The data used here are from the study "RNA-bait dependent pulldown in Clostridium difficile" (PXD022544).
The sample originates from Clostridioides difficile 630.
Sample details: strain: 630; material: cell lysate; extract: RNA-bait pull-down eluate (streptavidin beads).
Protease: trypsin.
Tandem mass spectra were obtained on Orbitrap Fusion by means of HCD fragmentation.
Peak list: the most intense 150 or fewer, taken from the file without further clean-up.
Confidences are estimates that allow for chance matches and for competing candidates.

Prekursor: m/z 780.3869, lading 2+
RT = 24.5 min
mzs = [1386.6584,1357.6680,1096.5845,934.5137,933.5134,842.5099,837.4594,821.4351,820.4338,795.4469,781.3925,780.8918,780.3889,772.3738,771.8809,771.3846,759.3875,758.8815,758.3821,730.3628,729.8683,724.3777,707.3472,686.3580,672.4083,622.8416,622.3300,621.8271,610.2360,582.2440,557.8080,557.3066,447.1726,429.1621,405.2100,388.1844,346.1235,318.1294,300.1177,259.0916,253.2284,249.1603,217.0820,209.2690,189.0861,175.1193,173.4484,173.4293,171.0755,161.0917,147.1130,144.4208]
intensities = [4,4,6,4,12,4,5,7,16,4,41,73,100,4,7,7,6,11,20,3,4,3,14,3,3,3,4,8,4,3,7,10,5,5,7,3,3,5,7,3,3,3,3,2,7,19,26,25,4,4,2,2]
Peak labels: 161.0917 = a2, 171.0755 = b2-H2O, 175.1193 = y1, 189.0861 = b2, 217.0820 = SE internal, 259.0916 = EE internal, 300.1177 = b3-H2O, 318.1294 = b3, 346.1235 = SEE internal, 388.1844 = y3-NH3, 405.2100 = y3, 429.1621 = b4-H2O, 447.1726 = b4, 557.3066 = y8²⁺, 557.8080 = y8²⁺+i, 582.2440 = a5, 610.2360 = b5, 621.8271 = y9²⁺, 622.3300 = y9²⁺+i, 707.3472 = y5-NH3, 724.3777 = y5, 729.8683 = y11²⁺, 771.3846 = p-H2O²⁺, 771.8809 = p-H2O²⁺+i, 780.3889 = p²⁺, 780.8918 = p²⁺+i, 781.3925 = p²⁺+2i, 820.4338 = y6-NH3, 821.4351 = y6-NH3+i, 837.4594 = y6, 933.5134 = y7-NH3, 934.5137 = y7-NH3+i, 1096.5845 = y8-NH3
Candidates, best first:
#1 TSEEYIIYRTER (prob. 99%)
Mods: none
Calculated monoisotopic mass: 1558.7627 Da
Error: -2.2 ppm
Explained intensity: 76%
Protein match: Anaerobic ribonucleoside triphosphate reductase (nrdD, Q18CJ6)
Location: 85-96
Protein's organism: Clostridioides difficile
Order taken from the database: Y8-R9, T10-E11